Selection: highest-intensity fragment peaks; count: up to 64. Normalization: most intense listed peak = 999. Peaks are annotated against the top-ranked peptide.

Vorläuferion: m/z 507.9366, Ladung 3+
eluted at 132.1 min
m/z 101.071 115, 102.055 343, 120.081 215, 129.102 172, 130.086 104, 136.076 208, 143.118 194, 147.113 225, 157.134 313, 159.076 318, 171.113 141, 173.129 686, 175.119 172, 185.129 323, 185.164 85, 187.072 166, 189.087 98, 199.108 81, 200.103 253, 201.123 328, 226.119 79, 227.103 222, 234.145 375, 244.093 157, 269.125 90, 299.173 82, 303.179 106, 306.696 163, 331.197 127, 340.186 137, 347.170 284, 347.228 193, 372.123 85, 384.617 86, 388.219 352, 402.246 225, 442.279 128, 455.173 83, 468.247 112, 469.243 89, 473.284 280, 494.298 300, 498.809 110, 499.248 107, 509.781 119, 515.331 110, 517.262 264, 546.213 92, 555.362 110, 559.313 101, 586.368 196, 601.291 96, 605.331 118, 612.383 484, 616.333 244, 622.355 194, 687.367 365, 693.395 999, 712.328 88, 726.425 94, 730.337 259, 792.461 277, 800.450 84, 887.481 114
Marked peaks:
- 147.11: y1 +K
- 234.15: y2 +S
- 347.23: y3 +L
- 494.30: y4 +F
- 622.36: y5 +Q
- 693.40: y6 +A
- 792.46: y7 +V
- 185.13: b2 +IA
- 299.17: b4 +GG
- 601.29: b7 +TSN
- 730.34: b8 +E
- 129.10: y1-18
- 130.09: y1-17
- 605.33: y5-17
- 388.22: y7-17^2+
- 469.24: b6-18
- 712.33: b8-18
- 157.13: a2
- 347.17: internal-AQF
- 101.07: imm(Q)
- 102.06: imm(E)
- 120.08: imm(F)
Putative peptide: IAGGTSNEVAQFLSK
Match confidence: 99%
Formula: C66H108N18O23; Calculated mass: 1520.7835 Da; Precursor mass error: +3.0 ppm; Explained intensity: 43%; Backbone bonds with an ion: 10 of 14; Taxon: Homo sapiens; Order not shown by the fragments: I1-A2, T5-N7
Probable second peptide in the scan: DAGYGGISLAVEGPSK (3+, m/z 507.59): b2 187.07, b3 244.09, y3 331.20, y5 517.26, y6 616.33, y7 687.37, y8 800.45, y9 887.48

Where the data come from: Species: Homo sapiens. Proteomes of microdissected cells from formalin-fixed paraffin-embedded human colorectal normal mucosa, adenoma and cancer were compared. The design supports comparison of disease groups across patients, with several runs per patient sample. The enzyme used for digestion was trypsin. Fragmentation by HCD.